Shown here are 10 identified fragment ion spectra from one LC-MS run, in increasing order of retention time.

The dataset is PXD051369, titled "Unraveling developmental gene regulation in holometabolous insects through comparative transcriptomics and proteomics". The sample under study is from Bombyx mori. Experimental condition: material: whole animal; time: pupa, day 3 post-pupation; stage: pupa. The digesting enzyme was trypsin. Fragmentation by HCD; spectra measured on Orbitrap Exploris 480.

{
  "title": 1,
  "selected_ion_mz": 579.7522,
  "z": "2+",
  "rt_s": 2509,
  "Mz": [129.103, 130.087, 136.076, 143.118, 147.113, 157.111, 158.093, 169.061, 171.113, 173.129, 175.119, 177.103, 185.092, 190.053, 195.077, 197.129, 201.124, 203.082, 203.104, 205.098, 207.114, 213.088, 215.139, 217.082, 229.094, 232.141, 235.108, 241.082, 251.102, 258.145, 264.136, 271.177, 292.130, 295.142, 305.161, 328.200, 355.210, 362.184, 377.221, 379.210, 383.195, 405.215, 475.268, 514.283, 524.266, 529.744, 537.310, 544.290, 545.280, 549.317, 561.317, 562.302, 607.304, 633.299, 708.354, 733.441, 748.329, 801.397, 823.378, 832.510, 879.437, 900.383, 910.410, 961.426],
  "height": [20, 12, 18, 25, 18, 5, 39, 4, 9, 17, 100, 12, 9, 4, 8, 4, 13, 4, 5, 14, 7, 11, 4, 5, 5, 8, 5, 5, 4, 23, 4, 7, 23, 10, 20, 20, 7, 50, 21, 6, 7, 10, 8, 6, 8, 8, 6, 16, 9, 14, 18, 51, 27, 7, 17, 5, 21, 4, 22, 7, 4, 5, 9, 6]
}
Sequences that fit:
1. (-17.03)-QEGIDYDHAK | 90%
Mods: cyclisation to pyroglutamate on the N-terminus | Formula: C50H71N13O19 | Error: -7.8 ppm | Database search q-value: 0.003 | Precursor neutral mass: 1157.490 Da | Residues whose order the peaks leave open: Q1-E2, G3-I4, Y6-D7, H8-A9
Labelled peaks: y6 = 748.33; y1-H2O = 129.10; immonium Y = 136.08; y1 = 147.11; y2-NH3 = 201.12; y1-NH3 = 130.09; a2 = 213.09; y5 = 633.30; y3 = 355.21; b2 = 241.08

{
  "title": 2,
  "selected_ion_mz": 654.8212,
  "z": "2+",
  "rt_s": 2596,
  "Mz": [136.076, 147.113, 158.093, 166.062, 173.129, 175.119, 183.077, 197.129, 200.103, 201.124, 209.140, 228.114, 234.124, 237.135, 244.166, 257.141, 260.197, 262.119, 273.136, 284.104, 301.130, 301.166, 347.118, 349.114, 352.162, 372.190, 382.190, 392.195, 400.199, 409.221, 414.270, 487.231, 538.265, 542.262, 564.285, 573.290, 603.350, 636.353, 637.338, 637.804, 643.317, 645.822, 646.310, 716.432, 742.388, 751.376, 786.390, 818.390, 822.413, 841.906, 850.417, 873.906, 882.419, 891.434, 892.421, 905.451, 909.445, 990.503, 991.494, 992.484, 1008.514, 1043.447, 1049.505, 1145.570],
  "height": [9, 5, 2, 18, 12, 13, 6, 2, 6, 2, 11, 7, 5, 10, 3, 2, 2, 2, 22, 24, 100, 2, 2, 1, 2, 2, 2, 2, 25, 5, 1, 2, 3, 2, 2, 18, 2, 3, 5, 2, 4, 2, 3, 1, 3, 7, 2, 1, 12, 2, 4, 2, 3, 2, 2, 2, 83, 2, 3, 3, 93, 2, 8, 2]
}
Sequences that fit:
1. KIEDDAVEFSR | 90%
Mods: none | Formula: C56H89N15O21 | Error: -6.0 ppm | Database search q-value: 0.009 | Precursor neutral mass: 1307.628 Da | Residues whose order the peaks leave open: K1-A6, F9-S10
Labelled peaks: y1 = 175.12; y3 = 409.22; y5 = 637.34; prec-NH3^2+ = 646.31; b8-H2O = 882.42; y4 = 538.27; y1-NH3 = 158.09; prec-H2O^2+ = 645.82; y3-NH3 = 392.20

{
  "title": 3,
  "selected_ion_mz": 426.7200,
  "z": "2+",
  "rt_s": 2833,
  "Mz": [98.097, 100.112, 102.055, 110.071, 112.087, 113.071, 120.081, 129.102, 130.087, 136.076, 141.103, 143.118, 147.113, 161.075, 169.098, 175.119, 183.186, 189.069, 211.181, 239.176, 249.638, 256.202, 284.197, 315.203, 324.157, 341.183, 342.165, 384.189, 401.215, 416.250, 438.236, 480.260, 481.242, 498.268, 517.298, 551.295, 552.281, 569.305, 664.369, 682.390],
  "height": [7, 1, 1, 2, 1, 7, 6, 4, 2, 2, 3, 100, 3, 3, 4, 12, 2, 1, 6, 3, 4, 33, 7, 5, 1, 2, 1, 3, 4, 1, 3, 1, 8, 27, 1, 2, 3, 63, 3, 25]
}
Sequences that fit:
1. GMFTTPAK | 90%
Mods: none | Formula: C38H61N9O11S | Error: +5.1 ppm | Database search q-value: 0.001 | Precursor neutral mass: 851.425 Da | Residues whose order the peaks leave open: G1-M2, P6-A7
Labelled peaks: immonium F = 120.08; y3 = 315.20; y1-H2O = 129.10; y1 = 147.11; a2 = 161.08; y6 = 664.37; y1-NH3 = 130.09; y4 = 416.25; y5 = 517.30; b2 = 189.07

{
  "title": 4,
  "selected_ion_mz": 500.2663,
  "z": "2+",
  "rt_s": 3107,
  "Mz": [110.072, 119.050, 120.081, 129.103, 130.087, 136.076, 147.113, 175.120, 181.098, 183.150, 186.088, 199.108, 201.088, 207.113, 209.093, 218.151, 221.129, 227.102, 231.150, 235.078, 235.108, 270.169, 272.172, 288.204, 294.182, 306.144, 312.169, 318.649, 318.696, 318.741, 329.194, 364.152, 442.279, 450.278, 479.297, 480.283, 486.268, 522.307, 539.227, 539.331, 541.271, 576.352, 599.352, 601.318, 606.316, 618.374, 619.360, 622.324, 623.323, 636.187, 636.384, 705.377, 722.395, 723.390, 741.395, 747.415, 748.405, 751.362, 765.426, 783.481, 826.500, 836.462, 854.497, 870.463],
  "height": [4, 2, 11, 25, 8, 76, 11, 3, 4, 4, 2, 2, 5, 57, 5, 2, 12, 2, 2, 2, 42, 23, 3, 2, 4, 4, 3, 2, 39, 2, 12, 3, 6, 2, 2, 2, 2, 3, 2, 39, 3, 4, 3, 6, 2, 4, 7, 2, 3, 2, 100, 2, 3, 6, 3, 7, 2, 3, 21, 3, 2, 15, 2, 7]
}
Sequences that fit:
1. YAEPPLGPR | 99%
Mods: none | Formula: C46H70N12O13 | Error: -0.5 ppm | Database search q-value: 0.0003 | Precursor neutral mass: 998.518 Da | Residues whose order the peaks leave open: none
Labelled peaks: y6 = 636.38; immonium Y = 136.08; a2 = 207.11; b2 = 235.11; y5 = 539.33; y6^2+ = 318.70; y5^2+ = 270.17; y7 = 765.43; y8 = 836.46; y3 = 329.19; y6-NH3 = 619.36; y7-H2O = 747.42; y4 = 442.28; internal-AE = 201.09; internal-EP-H2O = 209.09; y1 = 175.12; b3 = 364.15; y5-NH3 = 522.31; y3-NH3 = 312.17; y2 = 272.17; y7-NH3 = 748.41; internal-EP = 227.10; internal-EP-CO = 199.11

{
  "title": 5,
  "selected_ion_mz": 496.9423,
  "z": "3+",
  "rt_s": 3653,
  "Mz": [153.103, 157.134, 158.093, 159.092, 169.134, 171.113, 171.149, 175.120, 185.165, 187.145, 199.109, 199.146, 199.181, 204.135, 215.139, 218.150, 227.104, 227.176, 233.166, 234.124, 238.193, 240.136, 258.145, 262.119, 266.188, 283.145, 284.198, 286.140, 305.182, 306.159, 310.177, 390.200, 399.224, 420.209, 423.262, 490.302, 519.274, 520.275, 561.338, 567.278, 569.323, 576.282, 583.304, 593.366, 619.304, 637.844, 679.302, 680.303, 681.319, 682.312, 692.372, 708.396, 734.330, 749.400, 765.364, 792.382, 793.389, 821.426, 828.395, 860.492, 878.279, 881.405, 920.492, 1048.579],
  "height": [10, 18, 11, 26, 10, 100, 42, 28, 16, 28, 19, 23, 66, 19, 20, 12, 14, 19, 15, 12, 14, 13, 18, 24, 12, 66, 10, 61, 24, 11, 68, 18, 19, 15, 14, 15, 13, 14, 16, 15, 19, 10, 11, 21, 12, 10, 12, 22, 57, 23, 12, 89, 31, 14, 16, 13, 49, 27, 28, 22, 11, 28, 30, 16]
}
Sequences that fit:
1. LTPEKVEMATLTR | 99%
Mods: none | Formula: C64H113N17O21S | Error: +2.2 ppm | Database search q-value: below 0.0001 | Precursor neutral mass: 1487.805 Da | Residues whose order the peaks leave open: L1-T2, P3-E4, T10-T12
Labelled peaks: y8 = 920.49; y1 = 175.12; a2 = 187.15; y7 = 821.43; b2 = 215.14; b7^2+ = 399.22; b5 = 569.32; y5 = 561.34; y9 = 1048.58; y4 = 490.30; y6 = 692.37; y1-NH3 = 158.09; y11^2+ = 637.84; a3 = 284.20
Probably co-isolated: YFNFDSAK (2+, m/z 496.23): y2 = 218.15; y3 = 305.18; y4 = 420.21; y5 = 567.28; y6 = 681.32; y7 = 828.40

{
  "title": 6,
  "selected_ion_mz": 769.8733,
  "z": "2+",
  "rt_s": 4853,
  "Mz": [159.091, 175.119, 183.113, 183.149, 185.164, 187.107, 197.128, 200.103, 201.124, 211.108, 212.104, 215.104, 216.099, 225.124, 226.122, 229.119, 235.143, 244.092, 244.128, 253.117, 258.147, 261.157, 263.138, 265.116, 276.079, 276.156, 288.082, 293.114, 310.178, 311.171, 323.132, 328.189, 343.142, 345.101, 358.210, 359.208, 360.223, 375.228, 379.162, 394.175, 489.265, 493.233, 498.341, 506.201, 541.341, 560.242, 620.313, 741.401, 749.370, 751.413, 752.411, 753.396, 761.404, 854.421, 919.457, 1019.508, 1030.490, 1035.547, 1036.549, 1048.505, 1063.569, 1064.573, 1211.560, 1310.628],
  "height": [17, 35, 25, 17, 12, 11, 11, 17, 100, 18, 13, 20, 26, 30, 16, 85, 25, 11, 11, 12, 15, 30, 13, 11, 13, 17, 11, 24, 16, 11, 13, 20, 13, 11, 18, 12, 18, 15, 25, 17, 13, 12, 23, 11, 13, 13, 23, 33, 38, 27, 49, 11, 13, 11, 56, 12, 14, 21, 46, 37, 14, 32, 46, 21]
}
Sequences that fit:
1. EVVYEGLEMEVNK | 99%
Mods: none | Formula: C67H107N15O24S | Error: -0.9 ppm | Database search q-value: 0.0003 | Precursor neutral mass: 1537.732 Da | Residues whose order the peaks leave open: E1-V2, E5-E8, N12-K13
Labelled peaks: a2 = 201.12; b2 = 229.12; b8 = 919.46; y10 = 1211.56; y9 = 1048.51; y2 = 261.16; y5 = 620.31; y11 = 1310.63; b3 = 328.19; y3 = 360.22; b2-H2O = 211.11; b3-H2O = 310.18; y9-H2O = 1030.49; y4 = 489.27; y2-NH3 = 244.13

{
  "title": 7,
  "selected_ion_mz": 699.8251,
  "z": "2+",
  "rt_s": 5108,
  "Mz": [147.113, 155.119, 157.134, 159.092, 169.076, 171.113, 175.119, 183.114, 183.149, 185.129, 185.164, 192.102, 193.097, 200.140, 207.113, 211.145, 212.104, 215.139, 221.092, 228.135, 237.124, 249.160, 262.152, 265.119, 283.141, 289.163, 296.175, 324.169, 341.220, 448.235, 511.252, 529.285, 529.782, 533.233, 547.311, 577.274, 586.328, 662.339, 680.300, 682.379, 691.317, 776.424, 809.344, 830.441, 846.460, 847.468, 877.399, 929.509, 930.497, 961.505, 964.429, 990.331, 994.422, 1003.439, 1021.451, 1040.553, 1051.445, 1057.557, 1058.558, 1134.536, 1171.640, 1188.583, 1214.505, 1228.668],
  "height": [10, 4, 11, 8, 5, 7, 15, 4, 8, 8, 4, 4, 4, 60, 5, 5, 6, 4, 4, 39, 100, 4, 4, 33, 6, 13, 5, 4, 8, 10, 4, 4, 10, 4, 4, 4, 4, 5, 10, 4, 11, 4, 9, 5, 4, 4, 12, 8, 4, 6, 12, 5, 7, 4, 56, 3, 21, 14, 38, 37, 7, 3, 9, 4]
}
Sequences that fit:
1. TYLGSWNEWSR | 99%
Mods: none | Formula: C64H87N17O19 | Error: -0.5 ppm | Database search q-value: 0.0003 | Precursor neutral mass: 1397.636 Da | Residues whose order the peaks leave open: T1-Y2
Labelled peaks: a2 = 237.12; y8 = 1021.45; y9 = 1134.54; b2 = 265.12; y1 = 175.12; y7 = 964.43; y6 = 877.40; y5 = 691.32; y3 = 448.24; immonium W = 159.09; internal-LG = 171.11; y8-H2O = 1003.44; y2 = 262.15; y4 = 577.27
Probably co-isolated: NILPNAIDVATEK (2+, m/z 699.39): y1 = 147.11; b2 = 228.14; b3 = 341.22; y5 = 547.31; y6 = 662.34; y8 = 846.46; y10 = 1057.56

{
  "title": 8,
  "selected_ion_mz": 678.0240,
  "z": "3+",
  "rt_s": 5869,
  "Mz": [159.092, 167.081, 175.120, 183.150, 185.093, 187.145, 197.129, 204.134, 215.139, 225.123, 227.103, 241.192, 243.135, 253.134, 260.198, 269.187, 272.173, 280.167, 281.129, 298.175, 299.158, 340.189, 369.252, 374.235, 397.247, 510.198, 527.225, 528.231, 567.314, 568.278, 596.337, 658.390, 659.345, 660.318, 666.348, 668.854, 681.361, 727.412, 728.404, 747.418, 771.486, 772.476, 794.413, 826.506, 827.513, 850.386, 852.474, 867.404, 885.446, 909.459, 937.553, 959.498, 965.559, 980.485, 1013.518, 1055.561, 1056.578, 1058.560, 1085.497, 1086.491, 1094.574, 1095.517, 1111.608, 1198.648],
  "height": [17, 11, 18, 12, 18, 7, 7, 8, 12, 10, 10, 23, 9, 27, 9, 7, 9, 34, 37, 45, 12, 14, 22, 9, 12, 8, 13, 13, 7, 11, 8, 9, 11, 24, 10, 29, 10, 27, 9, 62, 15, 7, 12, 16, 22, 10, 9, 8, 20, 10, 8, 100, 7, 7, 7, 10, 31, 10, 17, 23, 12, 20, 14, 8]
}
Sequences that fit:
1. RIDITQPLWDQSTFVGR | 90%
Mods: none | Formula: C91H142N26O27 | Error: -1.8 ppm | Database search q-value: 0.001 | Precursor neutral mass: 2031.050 Da | Residues whose order the peaks leave open: R1-Q6, P7-L8, S12-G16
Labelled peaks: b6 = 727.41; y9 = 1095.52; y1 = 175.12; immonium W = 159.09; y7 = 794.41; y8 = 909.46; y6 = 666.35; b8 = 937.55

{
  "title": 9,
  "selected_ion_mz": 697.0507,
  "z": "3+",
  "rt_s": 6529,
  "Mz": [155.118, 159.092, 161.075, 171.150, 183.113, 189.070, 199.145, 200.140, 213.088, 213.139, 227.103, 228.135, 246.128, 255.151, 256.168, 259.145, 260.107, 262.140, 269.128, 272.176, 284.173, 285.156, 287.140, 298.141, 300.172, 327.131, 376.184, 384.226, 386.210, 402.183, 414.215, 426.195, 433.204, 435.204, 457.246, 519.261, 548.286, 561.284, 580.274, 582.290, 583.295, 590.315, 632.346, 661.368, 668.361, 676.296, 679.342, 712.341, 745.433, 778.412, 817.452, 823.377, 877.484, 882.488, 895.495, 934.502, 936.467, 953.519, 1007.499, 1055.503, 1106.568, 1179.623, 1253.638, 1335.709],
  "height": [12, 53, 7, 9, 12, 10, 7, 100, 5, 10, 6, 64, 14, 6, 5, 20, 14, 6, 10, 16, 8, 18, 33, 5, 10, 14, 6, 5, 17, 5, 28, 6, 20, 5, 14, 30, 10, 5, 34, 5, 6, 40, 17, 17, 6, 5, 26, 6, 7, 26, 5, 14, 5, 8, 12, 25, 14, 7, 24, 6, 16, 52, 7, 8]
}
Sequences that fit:
1. NIWLNLGVPEAHILPGSMK | 99%
Mods: none | Formula: C96H153N25O25S | Error: +5.4 ppm | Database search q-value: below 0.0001 | Precursor neutral mass: 2088.130 Da | Residues whose order the peaks leave open: N1-I2, L4-L6, G7-V8, P9-E10, P15-K19
Labelled peaks: a2 = 200.14; b2 = 228.14; immonium W = 159.09; y11 = 1179.62; y11^2+ = 590.32; y5 = 519.26; b3 = 414.22; internal-NLG = 285.16; internal-PEAHIL = 661.37; y6 = 632.35; internal-IW-CO = 272.18; internal-IW = 300.17; internal-PEAHI = 548.29; y8 = 882.49; y13 = 1335.71; y7 = 745.43; y9 = 953.52; y13^2+ = 668.36; internal-PE = 227.10; internal-NLGV = 384.23; internal-PEA = 298.14
Probably co-isolated: GMALNLEPDNVGVVVFGNDK (3+, m/z 696.69): b2 = 189.07; b3 = 260.11; y2 = 262.14; y3 = 376.18; y4 = 433.20; y5 = 580.27; y6 = 679.34; y7 = 778.41; y8 = 877.48; y9 = 934.50

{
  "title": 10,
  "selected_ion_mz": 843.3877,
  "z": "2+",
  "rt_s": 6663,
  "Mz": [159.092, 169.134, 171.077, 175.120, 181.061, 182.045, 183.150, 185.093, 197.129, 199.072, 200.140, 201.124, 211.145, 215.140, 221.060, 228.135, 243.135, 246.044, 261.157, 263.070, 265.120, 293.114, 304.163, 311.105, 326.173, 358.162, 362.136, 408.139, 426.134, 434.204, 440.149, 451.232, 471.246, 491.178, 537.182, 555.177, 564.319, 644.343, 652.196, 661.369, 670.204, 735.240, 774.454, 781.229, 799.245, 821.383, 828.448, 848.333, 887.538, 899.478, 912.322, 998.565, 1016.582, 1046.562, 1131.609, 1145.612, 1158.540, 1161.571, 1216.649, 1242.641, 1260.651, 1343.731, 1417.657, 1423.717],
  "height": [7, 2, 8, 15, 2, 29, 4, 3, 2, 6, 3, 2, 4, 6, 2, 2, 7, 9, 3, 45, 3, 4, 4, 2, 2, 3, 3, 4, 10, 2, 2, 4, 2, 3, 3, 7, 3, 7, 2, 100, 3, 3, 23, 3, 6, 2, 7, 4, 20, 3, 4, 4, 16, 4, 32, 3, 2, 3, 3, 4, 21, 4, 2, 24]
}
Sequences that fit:
1. DM(+15.99)YEDELIPLFER | 99%
Mods: oxidation on M2 | Formula: C75H112N16O26S | Error: -2.7 ppm | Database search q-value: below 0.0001 | Precursor neutral mass: 1684.761 Da | Residues whose order the peaks leave open: D1-M2
Labelled peaks: y5 = 661.37; b2 = 263.07; y9 = 1131.61; y11 = 1423.72; y6 = 774.45; y10 = 1260.65; y7 = 887.54; y8 = 1016.58; y1 = 175.12; b3 = 426.13; internal-EL = 243.14; b4 = 555.18; y5-NH3 = 644.34; b2-CH4SO = 199.07; internal-EL-CO = 215.14; b6 = 799.25; internal-YE = 293.11; y3 = 451.23; y2 = 304.16; internal-IP = 211.15; y8-H2O = 998.57; internal-YED = 408.14; y10-H2O = 1242.64; b7-CH4SO = 848.33; internal-IP-CO = 183.15; b3-CH4SO = 362.14; b5 = 670.20; internal-YEDE = 537.18; b4-CH4SO = 491.18; internal-YE-CO = 265.12; y4 = 564.32; internal-DEL = 358.16; y3-NH3 = 434.20; internal-M(+15.99)YE = 440.15; b5-H2O = 652.20; internal-DELI = 471.25; internal-M(+15.99)Y = 311.11